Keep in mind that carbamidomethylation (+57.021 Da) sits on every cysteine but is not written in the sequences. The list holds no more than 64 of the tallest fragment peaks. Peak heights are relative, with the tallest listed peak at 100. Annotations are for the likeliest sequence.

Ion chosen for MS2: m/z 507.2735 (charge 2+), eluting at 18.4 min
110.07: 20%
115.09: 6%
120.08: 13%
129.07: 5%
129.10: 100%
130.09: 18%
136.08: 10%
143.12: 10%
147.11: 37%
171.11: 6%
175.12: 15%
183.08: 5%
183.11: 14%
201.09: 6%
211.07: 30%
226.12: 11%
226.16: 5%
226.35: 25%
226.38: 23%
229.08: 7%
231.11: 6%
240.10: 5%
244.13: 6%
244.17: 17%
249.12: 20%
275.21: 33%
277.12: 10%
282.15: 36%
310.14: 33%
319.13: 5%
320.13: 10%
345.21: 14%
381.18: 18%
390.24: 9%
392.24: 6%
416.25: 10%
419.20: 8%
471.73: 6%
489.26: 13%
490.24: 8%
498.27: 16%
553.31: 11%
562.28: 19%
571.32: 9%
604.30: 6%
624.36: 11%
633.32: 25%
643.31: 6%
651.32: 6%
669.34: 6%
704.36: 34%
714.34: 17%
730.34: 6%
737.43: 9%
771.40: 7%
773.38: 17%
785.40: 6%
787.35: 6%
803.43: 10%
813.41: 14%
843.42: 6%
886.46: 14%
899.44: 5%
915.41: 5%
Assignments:
  147.11 y1+ +K
  345.21 y3+ +PT
  416.25 y4+ +A
  553.31 y5+ +H
  737.43 y7+ +LA
  277.12 b2+ +EF
  669.34 b6+
  129.10 y1-H2O+
  130.09 y1-NH3+
  651.32 b6-H2O+
  249.12 a2+
  498.27 prec-H2O++
  110.07 imm(H)
  120.08 imm(F)
First choice: EFLAHAPTK - very high, 99%

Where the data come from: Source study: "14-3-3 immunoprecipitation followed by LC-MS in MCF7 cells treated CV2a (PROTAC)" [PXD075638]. Source species: Homo sapiens. Experimental condition: strain: MCF7; material: cells; extract: pan-14-3-3 immunoprecipitation. Enzyme used for proteolysis: trypsin. MS instrument: Orbitrap Exploris 480 | fragmentation: HCD.